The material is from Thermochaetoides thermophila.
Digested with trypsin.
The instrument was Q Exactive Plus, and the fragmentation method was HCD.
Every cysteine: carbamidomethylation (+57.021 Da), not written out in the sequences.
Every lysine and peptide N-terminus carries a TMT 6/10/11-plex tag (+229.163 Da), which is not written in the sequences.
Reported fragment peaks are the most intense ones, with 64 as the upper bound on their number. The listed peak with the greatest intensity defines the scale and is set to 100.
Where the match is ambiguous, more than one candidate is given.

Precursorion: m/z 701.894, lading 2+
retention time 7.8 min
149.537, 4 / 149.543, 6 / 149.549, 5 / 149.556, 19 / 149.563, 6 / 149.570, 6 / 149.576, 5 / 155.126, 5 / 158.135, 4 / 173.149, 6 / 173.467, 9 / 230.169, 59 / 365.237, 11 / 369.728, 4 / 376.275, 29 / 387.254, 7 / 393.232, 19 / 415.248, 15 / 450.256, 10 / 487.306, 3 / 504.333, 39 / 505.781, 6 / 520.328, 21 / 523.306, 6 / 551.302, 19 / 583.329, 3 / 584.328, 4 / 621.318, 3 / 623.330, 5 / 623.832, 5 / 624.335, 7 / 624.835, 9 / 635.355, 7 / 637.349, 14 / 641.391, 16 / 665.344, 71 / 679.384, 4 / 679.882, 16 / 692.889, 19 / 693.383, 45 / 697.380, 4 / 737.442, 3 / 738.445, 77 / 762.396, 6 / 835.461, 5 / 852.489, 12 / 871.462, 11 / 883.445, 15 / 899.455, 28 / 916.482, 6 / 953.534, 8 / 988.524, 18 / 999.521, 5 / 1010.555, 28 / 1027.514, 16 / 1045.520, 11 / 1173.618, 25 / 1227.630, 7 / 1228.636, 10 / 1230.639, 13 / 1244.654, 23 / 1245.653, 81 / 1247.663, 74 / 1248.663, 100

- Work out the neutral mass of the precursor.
  With 1.00728 as the proton mass, (m/z − 1.00728) × 2 = 1401.773 Da.

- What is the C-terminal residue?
  Lysine (K)

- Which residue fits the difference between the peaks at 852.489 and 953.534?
  The separation is 101.045, consistent with threonine (T) at residue mass 101.048.

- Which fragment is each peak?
  230.17 cleaved tag, 365.24 a1, 369.73 y4(2+), 376.28 y1, 393.23 b1, 450.26 b2, 487.31 y2-NH3, 504.33 y2, 505.78 y7(2+), 523.31 a3, 551.30 b3, 637.35 a4, 641.39 y3, 665.34 b4, 692.89 prec-H2O(2+), 693.38 prec-NH3(2+), 738.45 y4, 762.40 b5, 835.46 y5-NH3, 852.49 y5, 871.46 a6, 899.46 b6, 953.53 y6, 999.52 a7, 1010.56 y7, 1027.51 b7

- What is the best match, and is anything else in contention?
  YGTNPHQK, probability 99%

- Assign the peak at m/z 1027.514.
  m/z 1027.514 is due to b7, that is, the first 7 residues (YGTNPHQ), charge 1+.

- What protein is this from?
  Putative bifunctional purine biosynthesis protein (CTHT_0057880, G0SCN7, Chaetomium thermophilum), residues 206 to 213.

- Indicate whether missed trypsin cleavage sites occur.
  There are none.

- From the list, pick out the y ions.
  y1, y2, y3, y4, y5, y6 and y7.